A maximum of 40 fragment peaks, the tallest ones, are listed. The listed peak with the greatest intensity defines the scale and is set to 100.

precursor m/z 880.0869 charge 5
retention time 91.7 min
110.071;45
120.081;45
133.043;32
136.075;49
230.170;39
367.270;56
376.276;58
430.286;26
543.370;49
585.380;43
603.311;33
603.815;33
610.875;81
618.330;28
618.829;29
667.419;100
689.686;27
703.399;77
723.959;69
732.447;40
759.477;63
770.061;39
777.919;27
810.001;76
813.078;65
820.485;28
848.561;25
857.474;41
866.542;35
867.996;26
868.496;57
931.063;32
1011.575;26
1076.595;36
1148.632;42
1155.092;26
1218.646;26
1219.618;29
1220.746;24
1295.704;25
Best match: [TMT6plex]-SIIC[Carbamidomethyl]PGYNAVLHIHTC[Carbamidomethyl]IEEVEITALIC[Carbamidomethyl]LVDK[TMT6plex]K[TMT6plex]
Reliability: 99%
Mods: a TMT 6/10/11-plex tag on the N-terminus, carbamidomethylation on C4, carbamidomethylation on C16, carbamidomethylation on C27, a TMT 6/10/11-plex tag on K31 and a TMT 6/10/11-plex tag on K32
Chemical formula: C188[13C]12H330N45[15N]3O55S3
Precursor mass error: +0.1 ppm
Intensity explained: 65%
Cleavages seen: 17 of 31
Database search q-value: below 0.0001
From protein: Eukaryotic peptide chain release factor GTP-binding subunit ERF3A (Gspt1, Q8R050)
Organism: Mus musculus
Neutral mass: 4395.398 Da
Stretches of unproven order: S1-I2, P5-G6, Y7-H12, I13-E18, C27-V29
What each peak is: 667.419 = y7²⁺, 610.875 = y6²⁺, 703.399 = b4, 810.001 = y10²⁺, 723.959 = y8²⁺, 813.078 = b19³⁺, 759.477 = y9²⁺, 376.276 = y1, 367.270 = y2²⁺, 136.075 = immonium Y, 543.370 = b3, 110.071 = immonium H, 857.474 = b6, 770.061 = b18³⁺, 230.170 = intact tag, 866.542 = y11²⁺, 133.043 = immonium C(cam), 931.063 = y12²⁺, 777.919 = b12²⁺, 430.286 = b2, 848.561 = y3, 1220.746 = y6

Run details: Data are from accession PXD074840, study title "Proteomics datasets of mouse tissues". Sampled organism(s): Mus musculus. Sample details: strain: C57BL/6N; sex: male and female mixed in TMT set. The protease used was trypsin. Instrument: Orbitrap Exploris 240; fragmentation: HCD.